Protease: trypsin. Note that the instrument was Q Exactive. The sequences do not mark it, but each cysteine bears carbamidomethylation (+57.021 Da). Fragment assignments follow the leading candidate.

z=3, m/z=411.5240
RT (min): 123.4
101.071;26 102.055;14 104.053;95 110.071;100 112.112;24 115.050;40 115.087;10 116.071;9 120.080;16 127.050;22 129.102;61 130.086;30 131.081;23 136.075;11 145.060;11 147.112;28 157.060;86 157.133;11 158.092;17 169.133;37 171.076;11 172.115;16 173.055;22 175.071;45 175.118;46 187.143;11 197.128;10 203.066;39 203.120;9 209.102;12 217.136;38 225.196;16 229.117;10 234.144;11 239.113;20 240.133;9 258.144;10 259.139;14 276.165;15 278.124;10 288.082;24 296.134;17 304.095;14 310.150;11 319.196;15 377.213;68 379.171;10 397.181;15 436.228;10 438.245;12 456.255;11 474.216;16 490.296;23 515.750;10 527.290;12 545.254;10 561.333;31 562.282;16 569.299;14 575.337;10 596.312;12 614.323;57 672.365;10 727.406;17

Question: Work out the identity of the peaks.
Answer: 104.053: Imm-M, 110.071: Imm-H, 129.102: y1-18, 130.086: y1-17, 147.112: y1, 175.071: a2, 203.066: b2, 278.124: SAH-18 internal, 288.082: DGD internal, 296.134: SAH internal, 304.095: GDM internal, 310.150: AHT internal, 319.196: y3, 397.181: SAHT internal, 438.245: y4-18, 456.255: y4, 515.750: y10(2+), 527.290: y5, 596.312: y6-18, 614.323: y6, 727.406: y7

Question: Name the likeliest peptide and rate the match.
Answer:
  SDGDMISAHTAK - 0.99

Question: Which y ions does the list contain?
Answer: y1, y3, y4, y5, y6, y7 and y10.

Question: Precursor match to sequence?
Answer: m/z calculated: 411.5240. Resulting error: -0.1 ppm.

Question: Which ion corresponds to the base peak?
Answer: The ion Imm-H gives the peak at m/z 110.071; it corresponds to the immonium ion of histidine.